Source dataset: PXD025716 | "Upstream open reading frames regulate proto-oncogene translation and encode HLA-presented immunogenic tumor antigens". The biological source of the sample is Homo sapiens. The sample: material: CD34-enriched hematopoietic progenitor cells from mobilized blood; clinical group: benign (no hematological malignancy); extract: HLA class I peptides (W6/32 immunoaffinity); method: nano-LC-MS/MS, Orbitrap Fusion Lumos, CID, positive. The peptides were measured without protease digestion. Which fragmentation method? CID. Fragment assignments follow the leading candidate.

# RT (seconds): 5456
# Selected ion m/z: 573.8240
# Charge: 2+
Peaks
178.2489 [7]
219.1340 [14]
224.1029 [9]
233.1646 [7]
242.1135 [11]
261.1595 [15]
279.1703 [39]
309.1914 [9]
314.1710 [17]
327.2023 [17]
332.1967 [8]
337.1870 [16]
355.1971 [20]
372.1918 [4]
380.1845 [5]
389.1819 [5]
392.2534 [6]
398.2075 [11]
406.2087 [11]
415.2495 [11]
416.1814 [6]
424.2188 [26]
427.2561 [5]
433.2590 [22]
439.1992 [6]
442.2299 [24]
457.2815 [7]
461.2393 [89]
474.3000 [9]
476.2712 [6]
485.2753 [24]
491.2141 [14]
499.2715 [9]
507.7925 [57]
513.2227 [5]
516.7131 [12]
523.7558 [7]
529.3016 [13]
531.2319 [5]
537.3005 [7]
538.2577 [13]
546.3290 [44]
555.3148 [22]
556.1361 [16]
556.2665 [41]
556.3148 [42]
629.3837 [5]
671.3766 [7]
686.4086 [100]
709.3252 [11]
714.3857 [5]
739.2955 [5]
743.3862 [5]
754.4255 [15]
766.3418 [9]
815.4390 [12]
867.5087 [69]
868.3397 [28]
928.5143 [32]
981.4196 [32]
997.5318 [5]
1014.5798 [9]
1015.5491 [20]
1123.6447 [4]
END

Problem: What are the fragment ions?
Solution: 219.1340 is y2 +SL; 476.2712 is y5 +GSL; 686.4086 is y7 +LP; 261.1595 is b2 +FL; 332.1967 is b3 +A; 461.2393 is b4 +E; 671.3766 is b6 +LP; 928.5143 is b9 +GSL; 1015.5491 is b10 +S; 555.3148 is y6-H2O; 556.3148 is b5-H2O; 997.5318 is b10-H2O; 233.1646 is a2; 224.1029 is internal-PGS-H2O; 242.1135 is internal-PGS; 314.1710 is internal-LAE; 355.1971 is internal-LPGS; 427.2561 is internal-LAEL; 442.2299 is internal-PGSLS

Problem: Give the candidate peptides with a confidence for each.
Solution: FLAELPGSLSL
Confidence: 99%

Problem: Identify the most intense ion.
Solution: The ion y7 gives the peak at m/z 686.4086; it corresponds to the last 7 residues (LPGSLSL), charge 1+.

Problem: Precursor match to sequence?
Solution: The theoretical value, m/z 573.8239, yields a relative error of +0.2 ppm.

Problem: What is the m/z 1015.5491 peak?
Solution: The ion b10 accounts for m/z 1015.5491: the first 10 residues (FLAELPGSLS), charge 1+.